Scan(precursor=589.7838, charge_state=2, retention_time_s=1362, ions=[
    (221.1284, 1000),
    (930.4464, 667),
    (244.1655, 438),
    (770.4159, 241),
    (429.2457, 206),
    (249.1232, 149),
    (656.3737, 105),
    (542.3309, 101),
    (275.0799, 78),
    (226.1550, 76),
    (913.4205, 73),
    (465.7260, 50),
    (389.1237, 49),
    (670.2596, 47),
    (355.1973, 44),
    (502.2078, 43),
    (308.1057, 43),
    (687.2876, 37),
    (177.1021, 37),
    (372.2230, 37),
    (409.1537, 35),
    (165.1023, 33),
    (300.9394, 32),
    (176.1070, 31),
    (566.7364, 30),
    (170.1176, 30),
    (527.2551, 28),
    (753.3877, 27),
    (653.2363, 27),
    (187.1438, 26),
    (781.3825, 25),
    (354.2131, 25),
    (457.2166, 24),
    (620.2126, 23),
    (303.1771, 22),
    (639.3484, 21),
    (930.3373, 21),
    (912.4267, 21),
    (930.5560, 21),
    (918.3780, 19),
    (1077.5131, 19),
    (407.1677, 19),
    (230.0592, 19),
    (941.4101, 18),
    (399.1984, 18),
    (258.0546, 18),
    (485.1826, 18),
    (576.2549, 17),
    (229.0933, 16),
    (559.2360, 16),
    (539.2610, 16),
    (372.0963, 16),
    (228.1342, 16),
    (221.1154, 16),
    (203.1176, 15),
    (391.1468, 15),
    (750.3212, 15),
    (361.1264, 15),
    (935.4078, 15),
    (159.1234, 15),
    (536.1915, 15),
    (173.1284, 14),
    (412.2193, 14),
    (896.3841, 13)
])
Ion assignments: 244.1655 y2+, 372.2230 y3+, 429.2457 y4+, 542.3309 y5+, 656.3737 y6+, 770.4159 y7+, 930.4464 y8+, 465.7260 y8++, 1077.5131 y9+, 539.2610 y9++, 249.1232 b2+, 409.1537 b3+, 750.3212 b6+, 935.4078 b8+, 226.1550 y2-H2O+, 354.2131 y3-H2O+, 355.1973 y3-NH3+, 412.2193 y4-NH3+, 639.3484 y6-NH3+, 753.3877 y7-NH3+, 913.4205 y8-NH3+, 457.2166 y8-NH3++, 391.1468 b3-H2O+, 620.2126 b5-NH3+, 918.3780 b8-NH3+, 221.1284 a2+, 228.1342 int. NL, 229.0933 int. NN, 275.0799 int. C[+57.0215]N, 308.1057 int. FC[+57.0215], 389.1237 int. C[+57.0215]NN, 399.1984 int. NNLG, 502.2078 int. C[+57.0215]NNL, 536.1915 int. FC[+57.0215]NN
Sequences that fit:
- TFC[+57.0215]NNLGQPK [0.99]
Mods: carbamidomethylation on C3 | Molecular formula: C50H79N15O16S | Monoisotopic mass: 1177.5550 Da | Error: -1.6 ppm | Order not fixed by the main ion series: P9-K10

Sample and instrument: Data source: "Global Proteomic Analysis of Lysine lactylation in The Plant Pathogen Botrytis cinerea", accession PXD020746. Recorded for this sample: organism: Botrytis cinerea; strain: B05.10; material: mycelium; genotype: wild type; medium: YEPD; extract: anti-lactyllysine enriched tryptic peptides. The digest was prepared with trypsin. Spectra were acquired by HCD fragmentation; the instrument was Q Exactive HF.